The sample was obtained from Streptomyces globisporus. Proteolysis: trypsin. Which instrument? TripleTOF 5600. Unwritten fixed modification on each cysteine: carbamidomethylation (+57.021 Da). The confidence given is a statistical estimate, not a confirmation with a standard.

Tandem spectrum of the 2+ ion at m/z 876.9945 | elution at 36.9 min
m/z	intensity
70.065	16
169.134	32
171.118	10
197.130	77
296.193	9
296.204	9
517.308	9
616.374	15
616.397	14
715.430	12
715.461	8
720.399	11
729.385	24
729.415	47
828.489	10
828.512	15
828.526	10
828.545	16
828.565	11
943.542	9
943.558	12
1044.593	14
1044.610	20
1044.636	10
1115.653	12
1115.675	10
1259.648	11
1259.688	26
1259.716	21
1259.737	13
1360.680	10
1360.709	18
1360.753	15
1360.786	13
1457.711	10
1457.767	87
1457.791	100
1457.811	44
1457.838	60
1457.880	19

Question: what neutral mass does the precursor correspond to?
Result 1751.974 Da; calc: (m/z − 1.00728) × 2.

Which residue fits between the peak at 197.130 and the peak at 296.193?
The two peaks differ by 99.063; this matches valine (V), residue mass 99.068.

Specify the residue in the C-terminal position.
R, that is, arginine.

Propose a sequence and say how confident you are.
{"VPVPTGSATDLVVTLQR": "99%"}

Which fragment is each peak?
| m/z | ion |
|---|---|
| 1457.791 | y14+ |
| 197.130 | b2+ |
| 729.415 | y14++ |
| 169.134 | a2+ |
| 1259.688 | y12+ |
| 1044.610 | y9+ |
| 70.065 | immonium P |
| 616.374 | y5+ |
| 1360.753 | y13+ |
| 1115.653 | y10+ |
| 943.558 | y8+ |
| 720.399 | y14-H2O++ |
| 828.526 | y7+ |
| 296.193 | b3+ |
| 517.308 | y4+ |

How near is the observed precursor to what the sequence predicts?
By calculation the m/z is 876.9964, which means an error of -2.1 ppm.